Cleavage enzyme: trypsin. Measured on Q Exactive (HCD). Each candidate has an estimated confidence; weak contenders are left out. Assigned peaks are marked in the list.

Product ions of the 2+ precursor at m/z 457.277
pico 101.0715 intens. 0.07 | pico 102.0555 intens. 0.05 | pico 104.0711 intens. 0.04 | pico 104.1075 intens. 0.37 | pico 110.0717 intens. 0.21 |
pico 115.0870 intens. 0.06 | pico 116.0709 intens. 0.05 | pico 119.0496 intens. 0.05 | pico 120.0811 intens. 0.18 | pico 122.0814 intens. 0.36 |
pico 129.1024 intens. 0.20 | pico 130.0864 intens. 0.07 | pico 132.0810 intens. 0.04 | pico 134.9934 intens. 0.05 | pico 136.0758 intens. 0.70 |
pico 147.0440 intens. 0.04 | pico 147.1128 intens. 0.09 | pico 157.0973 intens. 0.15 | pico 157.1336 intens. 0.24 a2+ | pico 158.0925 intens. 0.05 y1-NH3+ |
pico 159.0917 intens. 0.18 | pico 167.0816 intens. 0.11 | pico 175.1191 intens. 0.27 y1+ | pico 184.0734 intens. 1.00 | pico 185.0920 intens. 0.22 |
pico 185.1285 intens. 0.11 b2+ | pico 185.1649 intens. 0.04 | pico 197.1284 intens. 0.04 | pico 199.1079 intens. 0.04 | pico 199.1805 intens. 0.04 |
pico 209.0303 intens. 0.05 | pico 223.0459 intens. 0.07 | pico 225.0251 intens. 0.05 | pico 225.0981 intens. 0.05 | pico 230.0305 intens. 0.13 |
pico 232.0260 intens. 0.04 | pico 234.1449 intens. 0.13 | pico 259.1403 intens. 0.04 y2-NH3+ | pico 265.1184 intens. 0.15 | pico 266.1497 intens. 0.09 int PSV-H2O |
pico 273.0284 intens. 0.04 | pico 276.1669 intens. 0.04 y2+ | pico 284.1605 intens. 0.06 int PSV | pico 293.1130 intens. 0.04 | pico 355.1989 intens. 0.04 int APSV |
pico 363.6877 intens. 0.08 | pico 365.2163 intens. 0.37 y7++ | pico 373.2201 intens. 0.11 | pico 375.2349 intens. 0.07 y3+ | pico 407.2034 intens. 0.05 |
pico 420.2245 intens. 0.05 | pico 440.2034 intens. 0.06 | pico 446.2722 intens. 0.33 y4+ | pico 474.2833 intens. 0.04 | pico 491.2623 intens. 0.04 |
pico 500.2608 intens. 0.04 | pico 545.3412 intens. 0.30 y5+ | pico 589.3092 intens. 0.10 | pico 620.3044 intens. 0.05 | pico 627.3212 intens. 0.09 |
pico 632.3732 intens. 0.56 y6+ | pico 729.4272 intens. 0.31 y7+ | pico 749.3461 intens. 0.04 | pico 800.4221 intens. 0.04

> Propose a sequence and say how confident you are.
LAPSVAVTR, 99%

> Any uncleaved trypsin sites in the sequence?
There are none.

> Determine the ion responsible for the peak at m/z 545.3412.
At m/z 545.3412: y5+, corresponding to the last 5 residues (VAVTR), charge 1+.

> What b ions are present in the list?
b2.

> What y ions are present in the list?
y1, y2, y3, y4, y5, y6 and y7.